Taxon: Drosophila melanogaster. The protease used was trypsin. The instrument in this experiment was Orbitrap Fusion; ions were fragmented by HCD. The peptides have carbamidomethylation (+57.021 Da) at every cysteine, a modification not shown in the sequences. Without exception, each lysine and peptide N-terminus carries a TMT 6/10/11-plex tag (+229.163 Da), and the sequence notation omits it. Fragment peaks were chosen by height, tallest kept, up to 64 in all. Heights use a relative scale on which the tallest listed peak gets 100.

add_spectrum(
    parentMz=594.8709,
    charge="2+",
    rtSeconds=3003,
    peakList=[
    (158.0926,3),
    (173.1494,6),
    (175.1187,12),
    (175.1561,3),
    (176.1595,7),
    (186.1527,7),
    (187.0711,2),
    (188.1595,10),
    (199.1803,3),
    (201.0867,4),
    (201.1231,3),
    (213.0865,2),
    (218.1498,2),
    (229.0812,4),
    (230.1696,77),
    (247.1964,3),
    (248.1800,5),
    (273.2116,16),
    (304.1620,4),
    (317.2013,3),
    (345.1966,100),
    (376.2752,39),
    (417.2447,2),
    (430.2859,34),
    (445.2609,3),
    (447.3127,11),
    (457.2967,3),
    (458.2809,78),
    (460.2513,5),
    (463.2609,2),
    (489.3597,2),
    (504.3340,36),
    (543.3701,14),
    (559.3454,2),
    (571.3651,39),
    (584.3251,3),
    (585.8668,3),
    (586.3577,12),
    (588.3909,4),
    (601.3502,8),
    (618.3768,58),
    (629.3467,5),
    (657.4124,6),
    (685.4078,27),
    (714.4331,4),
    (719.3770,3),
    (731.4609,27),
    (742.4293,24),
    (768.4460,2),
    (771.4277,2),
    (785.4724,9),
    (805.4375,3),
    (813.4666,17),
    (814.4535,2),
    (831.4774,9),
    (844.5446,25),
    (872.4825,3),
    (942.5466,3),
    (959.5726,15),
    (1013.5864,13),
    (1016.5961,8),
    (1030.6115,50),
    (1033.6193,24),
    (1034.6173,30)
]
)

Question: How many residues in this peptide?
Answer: It has 7 residues.

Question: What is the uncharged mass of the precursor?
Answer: It comes to 1187.727 Da, via (m/z − 1.00728) × 2.

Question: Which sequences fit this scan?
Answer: {"DLINGAK": "99%"}

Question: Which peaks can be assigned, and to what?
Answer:
ion	m/z
b1	345.1966
b2	458.2809
tag ion	230.1696
y4	618.3768
b3	571.3651
y1	376.2752
y3	504.3340
a2	430.2859
b4	685.4078
y5	731.4609
y6	844.5446
b5	742.4293
b6	813.4666
a3	543.3701
p-NH3++	586.3577
y2	447.3127
a6	785.4724
y4-NH3	601.3502
a4	657.4124
y5-NH3	714.4331
p-H2O++	585.8668
a1	317.2013